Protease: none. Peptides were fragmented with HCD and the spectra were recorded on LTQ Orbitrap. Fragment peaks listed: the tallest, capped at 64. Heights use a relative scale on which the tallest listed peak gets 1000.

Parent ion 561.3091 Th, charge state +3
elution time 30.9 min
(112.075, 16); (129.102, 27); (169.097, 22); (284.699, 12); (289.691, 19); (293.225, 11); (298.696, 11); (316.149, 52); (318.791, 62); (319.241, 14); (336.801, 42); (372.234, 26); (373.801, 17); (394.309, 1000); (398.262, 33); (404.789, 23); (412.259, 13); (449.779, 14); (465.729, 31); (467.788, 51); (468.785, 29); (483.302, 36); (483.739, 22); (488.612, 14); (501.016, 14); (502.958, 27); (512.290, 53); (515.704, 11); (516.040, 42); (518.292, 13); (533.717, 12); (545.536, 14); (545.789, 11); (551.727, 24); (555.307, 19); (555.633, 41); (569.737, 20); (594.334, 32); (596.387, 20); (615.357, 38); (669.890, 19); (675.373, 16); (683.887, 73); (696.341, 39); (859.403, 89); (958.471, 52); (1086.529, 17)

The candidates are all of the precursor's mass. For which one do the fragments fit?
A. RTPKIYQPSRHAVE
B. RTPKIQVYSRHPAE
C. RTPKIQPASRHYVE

Candidate B. Matched ions (b and y): 4 for A, 11 for B and 5 for C.

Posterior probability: 0.99
What each peak is: 289.691 is b(5)-H2O++ | 298.696 is b(5)++ | 316.149 is y(3) | 412.259 is b(7)++ | 483.302 is b(4) | 555.307 is precursor-H2O+++ | 555.633 is precursor-NH3+++ | 596.387 is b(5) | 615.357 is b(10)++ | 675.373 is b(11)-NH3++ | 683.887 is b(11)++ | 696.341 is y(6) | 859.403 is y(7) | 958.471 is y(8) | 1086.529 is y(9)